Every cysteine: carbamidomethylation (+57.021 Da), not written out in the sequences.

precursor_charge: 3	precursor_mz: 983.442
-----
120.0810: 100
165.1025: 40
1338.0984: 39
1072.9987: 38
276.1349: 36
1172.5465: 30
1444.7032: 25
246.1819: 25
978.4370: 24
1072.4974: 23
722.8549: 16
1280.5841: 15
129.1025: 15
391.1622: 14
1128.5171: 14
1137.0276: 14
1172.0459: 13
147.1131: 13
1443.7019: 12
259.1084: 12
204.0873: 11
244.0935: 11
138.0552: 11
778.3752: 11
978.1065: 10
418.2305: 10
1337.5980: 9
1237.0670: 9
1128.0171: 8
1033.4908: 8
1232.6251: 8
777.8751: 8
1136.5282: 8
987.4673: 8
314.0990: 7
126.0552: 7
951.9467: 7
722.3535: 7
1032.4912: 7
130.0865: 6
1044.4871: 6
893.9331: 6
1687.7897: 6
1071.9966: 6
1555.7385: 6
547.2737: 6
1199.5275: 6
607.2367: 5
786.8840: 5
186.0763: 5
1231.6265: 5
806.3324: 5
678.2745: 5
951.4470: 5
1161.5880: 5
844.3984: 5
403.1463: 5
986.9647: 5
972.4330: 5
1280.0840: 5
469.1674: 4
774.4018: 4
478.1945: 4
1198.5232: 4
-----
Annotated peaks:
120.0810: imm. F
129.1025: y1-H2O
130.0865: y1-NH3
147.1131: y1
246.1819: y2
259.1084: b2-NH3
276.1349: b2
391.1622: b3
403.1463: int DSEA
418.2305: y4
478.1945: b4
547.2737: y5
607.2367: b5
678.2745: b6
722.3535: y13 2+
774.4018: y7
777.8751: y14-NH3 2+
778.3752: y14-NH3 2+ isotope
806.3324: b7
1032.4912: y9
1033.4908: y9 isotope
1071.9966: y20 2+
1231.6265: y11
1443.7019: y13
Rank 1: FQDSEAQGNADVDQPDAKEENLEGDVK
Confidence in the match: 99%
Alternatives: n/a
Chemical formula: C121H186N34O52
Share of listed intensity explained: 41%
Order not shown by the fragments: F1-Q2, G8-Q14, P15-D16, A17-K18, N21-L22, G24-D25

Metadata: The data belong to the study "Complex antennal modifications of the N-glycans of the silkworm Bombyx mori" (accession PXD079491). Taxon: Bombyx mori. Sample details: extract: HILIC glycopeptide enrichment, trypsin in-solution digest. Digested with trypsin. MS/MS on Q Exactive HF, fragmentation by HCD.